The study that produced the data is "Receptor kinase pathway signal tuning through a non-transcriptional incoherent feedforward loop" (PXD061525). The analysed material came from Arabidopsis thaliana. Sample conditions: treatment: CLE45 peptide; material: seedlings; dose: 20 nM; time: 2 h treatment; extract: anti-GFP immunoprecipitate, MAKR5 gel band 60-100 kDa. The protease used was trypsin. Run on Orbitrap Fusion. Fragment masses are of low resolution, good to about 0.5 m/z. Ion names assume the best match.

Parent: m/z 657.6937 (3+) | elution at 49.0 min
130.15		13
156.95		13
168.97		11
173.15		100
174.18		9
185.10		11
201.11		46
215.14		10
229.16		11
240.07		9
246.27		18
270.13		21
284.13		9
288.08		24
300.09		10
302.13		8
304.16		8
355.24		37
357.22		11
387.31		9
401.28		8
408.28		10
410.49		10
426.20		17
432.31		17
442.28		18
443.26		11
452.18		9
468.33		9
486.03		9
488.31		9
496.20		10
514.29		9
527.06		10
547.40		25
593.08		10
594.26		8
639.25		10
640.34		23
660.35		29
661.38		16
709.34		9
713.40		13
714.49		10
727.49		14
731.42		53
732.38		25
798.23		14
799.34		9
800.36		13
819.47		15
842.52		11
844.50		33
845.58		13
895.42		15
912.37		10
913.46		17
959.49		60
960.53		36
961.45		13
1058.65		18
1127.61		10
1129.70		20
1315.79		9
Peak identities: 246.27 y2, 432.31 y4, 547.40 y5, 660.35 y6, 731.42 y7, 844.50 y8, 959.49 y9, 1058.65 y10, 1129.70 y11, 1315.79 y13, 201.11 b2, 288.08 b3, 401.28 b4, 488.31 b5, 727.49 b8, 913.46 b10, 1127.61 b12, 229.16 y2-NH3, 270.13 b3-H2O, 709.34 b8-H2O, 895.42 b10-H2O, 173.15 a2, 842.52 b9 or y17++, 661.38 y6 isotope, 732.38 y7 isotope, 845.58 y8 isotope, 960.53 y9 isotope
Sequence: SLSISPAADAVDLALDSVVK
Match probability: 99%
Modified residues: none
Chemical formula: C86H147N21O31
Bond coverage: 15 of 19
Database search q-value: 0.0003
Measured neutral mass: 1970.059 Da